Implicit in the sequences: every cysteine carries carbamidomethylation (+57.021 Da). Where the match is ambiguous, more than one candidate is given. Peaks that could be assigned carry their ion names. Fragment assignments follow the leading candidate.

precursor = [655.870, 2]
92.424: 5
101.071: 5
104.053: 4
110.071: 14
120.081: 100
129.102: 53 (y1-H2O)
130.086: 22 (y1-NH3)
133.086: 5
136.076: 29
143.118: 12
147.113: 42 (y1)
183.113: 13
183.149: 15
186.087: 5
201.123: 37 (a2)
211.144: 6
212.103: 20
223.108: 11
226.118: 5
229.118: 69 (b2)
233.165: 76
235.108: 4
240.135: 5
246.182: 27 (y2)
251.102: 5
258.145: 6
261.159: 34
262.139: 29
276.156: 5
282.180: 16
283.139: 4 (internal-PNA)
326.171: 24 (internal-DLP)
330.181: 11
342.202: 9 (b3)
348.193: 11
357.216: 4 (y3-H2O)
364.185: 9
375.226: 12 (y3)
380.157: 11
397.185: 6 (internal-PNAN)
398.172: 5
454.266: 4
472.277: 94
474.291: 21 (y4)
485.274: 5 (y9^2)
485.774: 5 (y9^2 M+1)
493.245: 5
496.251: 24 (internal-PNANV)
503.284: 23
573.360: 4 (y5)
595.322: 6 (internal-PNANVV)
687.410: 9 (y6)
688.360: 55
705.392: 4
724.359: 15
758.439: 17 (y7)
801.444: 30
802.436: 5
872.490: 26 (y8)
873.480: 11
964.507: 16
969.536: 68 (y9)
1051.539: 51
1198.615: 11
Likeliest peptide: IDLPNANVVEVK
How sure: 0.99
Modified residues: none | Chemical formula: C58H99N15O19 | Neutral mass: 1309.725 Da | Order taken from the database: I1-D2
Likely interfering peptide: IFSYLGQGGIEK (2+), giving 261.159 -> b2, 276.156 -> y2, 348.193 -> b3, 503.284 -> y5, 688.360 -> y7, 801.444 -> y8, 964.507 -> y9, 1051.539 -> y10, 1198.615 -> y11

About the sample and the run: Experimental condition: organism: Helicobacter pylori. The proteins had been digested by trypsin.